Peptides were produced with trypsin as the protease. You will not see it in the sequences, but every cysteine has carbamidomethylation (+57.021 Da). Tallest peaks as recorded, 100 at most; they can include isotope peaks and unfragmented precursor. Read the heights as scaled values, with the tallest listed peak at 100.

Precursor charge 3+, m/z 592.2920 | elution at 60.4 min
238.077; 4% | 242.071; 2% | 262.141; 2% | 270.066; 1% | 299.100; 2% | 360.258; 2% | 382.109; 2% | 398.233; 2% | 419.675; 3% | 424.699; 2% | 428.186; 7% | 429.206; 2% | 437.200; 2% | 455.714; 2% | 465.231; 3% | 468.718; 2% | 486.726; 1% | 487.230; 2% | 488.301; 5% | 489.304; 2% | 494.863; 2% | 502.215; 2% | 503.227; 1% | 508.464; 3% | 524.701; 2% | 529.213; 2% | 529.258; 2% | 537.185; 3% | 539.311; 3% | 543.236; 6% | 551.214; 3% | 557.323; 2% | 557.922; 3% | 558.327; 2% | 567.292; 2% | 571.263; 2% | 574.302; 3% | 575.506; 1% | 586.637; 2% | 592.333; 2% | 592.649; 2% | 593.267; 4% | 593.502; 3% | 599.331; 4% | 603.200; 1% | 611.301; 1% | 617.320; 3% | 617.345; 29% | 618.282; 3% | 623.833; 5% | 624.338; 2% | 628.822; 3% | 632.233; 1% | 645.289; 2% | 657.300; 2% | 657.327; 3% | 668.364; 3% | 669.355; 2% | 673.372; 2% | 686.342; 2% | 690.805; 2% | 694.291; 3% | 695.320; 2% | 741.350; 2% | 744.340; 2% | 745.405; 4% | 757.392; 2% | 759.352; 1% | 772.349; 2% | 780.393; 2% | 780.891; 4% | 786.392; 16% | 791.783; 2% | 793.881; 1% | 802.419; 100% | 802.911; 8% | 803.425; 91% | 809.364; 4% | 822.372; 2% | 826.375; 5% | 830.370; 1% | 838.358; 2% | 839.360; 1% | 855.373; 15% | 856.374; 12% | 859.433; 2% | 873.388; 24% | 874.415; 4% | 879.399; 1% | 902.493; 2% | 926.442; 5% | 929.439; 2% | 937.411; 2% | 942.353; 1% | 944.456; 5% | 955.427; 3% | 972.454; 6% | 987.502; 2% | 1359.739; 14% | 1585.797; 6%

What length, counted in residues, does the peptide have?
Residue count: 15.

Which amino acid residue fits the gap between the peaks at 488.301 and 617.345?
The gap comes to 129.044. The residue that fits is glutamate (E), residue mass 129.043.

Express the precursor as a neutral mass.
The m/z less the proton mass (1.00728), all multiplied by 3, is 1773.854 Da.

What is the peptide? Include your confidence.
1) GNDELKDTVWEEVLK (confidence 0.99)

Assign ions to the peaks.
y(4) (488.301); y(5) (617.345); y(7) (902.493); y(10) 2+ (623.833); y(11) (1359.739); y(13) 2+ (802.419); y(14) 2+ (859.433); b(5) (529.213); b(6) (657.327); b(7) (772.349); b(8) (873.388); b(8) 2+ (437.200); b(9) (972.454); b(9) 2+ (486.726); y(5)-H2O (599.331); y(6)-NH3 (786.392); y(13)-H2O (1585.797); y(13)-NH3 2+ (793.881); b(3)-NH3 (270.066); b(8)-H2O (855.373); b(8)-H2O 2+ (428.186); b(9)-NH3 (955.427); b(10)-NH3 2+ (571.263); a(9) (944.456); b(9) 2+ 13C (487.230); y(4) 13C (489.304); y(10) 2+ 13C (624.338); b(8)-H2O 13C (856.374)

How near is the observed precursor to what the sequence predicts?
Theoretical m/z 592.3001; mass error -13.7 ppm.

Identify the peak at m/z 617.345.
The m/z 617.345 peak is y(5), meaning the last 5 residues (EEVLK), charge 1+.

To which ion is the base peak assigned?
m/z 802.419 is identified as y(13) 2+, representing the last 13 residues (DELKDTVWEEVLK), charge 2+.

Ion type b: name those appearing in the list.
b5, b6, b7, b8 and b9.